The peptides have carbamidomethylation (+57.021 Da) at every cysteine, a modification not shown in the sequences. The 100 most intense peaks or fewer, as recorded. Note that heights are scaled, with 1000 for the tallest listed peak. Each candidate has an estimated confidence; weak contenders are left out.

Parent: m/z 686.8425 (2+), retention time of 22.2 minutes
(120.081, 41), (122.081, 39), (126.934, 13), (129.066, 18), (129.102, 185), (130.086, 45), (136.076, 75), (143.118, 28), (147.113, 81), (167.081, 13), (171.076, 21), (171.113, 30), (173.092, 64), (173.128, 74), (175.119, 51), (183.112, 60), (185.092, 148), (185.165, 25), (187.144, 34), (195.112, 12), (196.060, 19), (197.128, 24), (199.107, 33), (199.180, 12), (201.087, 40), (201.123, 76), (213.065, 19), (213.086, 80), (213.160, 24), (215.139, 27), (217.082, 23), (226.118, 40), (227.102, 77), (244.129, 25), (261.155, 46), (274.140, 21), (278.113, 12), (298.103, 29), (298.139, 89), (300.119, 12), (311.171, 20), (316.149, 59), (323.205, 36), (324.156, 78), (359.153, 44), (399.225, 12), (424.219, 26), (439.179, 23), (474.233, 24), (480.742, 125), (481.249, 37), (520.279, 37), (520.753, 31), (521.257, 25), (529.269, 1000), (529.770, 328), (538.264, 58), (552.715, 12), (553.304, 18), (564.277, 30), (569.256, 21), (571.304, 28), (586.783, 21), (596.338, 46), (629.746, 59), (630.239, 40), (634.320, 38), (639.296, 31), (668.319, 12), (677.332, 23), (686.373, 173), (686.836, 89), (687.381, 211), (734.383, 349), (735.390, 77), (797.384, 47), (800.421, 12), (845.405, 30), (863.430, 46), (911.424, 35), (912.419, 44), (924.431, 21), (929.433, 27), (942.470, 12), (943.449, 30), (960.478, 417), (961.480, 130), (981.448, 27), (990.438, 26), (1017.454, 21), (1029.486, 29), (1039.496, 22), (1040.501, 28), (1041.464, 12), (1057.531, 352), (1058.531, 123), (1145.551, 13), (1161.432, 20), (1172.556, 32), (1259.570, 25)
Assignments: 529.269 y9++, 960.478 y8, 1057.531 y9, 734.383 y6, 529.770 y9++ isotope, 129.102 y1-H2O, 185.092 internal-DP-CO, 961.480 y8 isotope, 480.742 y8++, 1058.531 y9 isotope, 686.836 prec++, 298.139 b3-H2O, 147.113 y1, 213.086 internal-DP, 324.156 internal-PPE, 735.390 y6 isotope, 227.102 internal-PE, 201.123 b2, 136.076 imm. Y, 173.128 a2, 183.112 b2-H2O, 316.149 b3, 538.264 y4, 261.155 y2, 863.430 y7, 130.086 y1-NH3, 634.320 internal-PPEPVN, 520.279 internal-PPEPV, 199.107 internal-PE-CO, 1172.556 y10, 639.296 b6, 520.753 y9-NH3++, 943.449 y8-NH3, 1040.501 y9-NH3, 424.219 y3, 244.129 y2-NH3, 521.257 y9-NH3++ isotope, 197.128 internal-PV, 474.233 internal-PVNY, 439.179 internal-DPPE, 586.783 y10++, 311.171 internal-PVN, 300.119 internal-SDP, 942.470 y8-H2O, 278.113 internal-NY, 195.112 internal-PP
Candidate peptides:
#1 LSDPPEPVNYNK: 99%
PTMs: none
Monoisotopic mass: 1371.6670 Da
Precursor mass error: +2.5 ppm
Intensity explained: 72%
Bond coverage: 9 of 11
Measured neutral mass: 1371.670 Da
Order not fixed by the main ion series: L1-S2, P7-V8

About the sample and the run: Enzymatic digestion was performed using trypsin. The fragments were produced by HCD.